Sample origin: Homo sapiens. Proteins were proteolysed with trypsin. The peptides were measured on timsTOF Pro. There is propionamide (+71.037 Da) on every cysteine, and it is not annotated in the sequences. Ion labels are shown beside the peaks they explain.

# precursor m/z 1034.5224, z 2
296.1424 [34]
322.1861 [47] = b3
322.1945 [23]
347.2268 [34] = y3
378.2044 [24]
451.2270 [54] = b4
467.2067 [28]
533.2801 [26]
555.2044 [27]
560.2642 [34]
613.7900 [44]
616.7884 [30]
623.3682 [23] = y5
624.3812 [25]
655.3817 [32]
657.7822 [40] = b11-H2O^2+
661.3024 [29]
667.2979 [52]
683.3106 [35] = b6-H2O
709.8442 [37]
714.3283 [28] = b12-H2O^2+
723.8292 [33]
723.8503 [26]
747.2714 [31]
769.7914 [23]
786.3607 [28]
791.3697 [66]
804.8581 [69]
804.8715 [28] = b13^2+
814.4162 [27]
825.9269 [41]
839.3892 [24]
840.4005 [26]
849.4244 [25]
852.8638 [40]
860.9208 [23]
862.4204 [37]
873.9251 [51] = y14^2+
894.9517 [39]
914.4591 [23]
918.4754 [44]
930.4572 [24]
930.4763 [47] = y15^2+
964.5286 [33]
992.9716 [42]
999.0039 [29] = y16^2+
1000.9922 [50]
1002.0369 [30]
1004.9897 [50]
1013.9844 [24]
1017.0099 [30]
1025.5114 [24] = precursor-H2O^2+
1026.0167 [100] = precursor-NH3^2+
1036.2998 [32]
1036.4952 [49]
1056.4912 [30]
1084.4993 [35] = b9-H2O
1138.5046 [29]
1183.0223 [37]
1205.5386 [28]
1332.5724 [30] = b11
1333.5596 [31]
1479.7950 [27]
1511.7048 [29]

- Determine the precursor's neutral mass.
  By the relation M = (m/z − 1.00728) × 2, M is 2067.030 Da.

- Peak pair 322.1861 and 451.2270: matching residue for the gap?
  The gap is 129.0409, which matches glutamate (E), residue mass 129.0426.

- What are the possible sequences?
  AHLEYSHTYETLYILSK 99%

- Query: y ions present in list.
  y3, y5, y14, y15 and y16.

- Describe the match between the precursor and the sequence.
  Since the calculated m/z is 1034.5229, the error works out to -0.5 ppm.